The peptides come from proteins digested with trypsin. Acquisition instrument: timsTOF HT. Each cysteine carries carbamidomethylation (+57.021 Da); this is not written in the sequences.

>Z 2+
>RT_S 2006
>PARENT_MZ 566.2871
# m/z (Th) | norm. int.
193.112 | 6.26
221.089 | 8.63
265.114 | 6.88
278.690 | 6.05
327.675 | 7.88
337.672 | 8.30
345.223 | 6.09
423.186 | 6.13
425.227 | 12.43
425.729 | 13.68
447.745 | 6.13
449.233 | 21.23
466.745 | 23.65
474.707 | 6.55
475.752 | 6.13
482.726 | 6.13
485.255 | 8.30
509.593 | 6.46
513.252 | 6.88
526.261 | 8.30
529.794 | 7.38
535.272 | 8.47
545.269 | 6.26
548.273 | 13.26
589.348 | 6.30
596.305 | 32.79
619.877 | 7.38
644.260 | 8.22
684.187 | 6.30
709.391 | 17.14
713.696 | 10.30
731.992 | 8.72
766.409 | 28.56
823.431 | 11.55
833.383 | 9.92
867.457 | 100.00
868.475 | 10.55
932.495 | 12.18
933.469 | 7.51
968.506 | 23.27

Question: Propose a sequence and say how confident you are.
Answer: YTTGLFSGGTK
Probability: 0.99

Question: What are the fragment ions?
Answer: 449.233 (y5); 596.305 (y6); 709.391 (y7); 766.409 (y8); 867.457 (y9); 968.506 (y10); 265.114 (b2); 423.186 (b4); 425.227 (y9-H2O^2); 475.752 (y10-H2O^2)

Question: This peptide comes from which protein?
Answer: GTP-binding protein (NEF87_001439, A0ABY6HRF0), residues 25 to 35.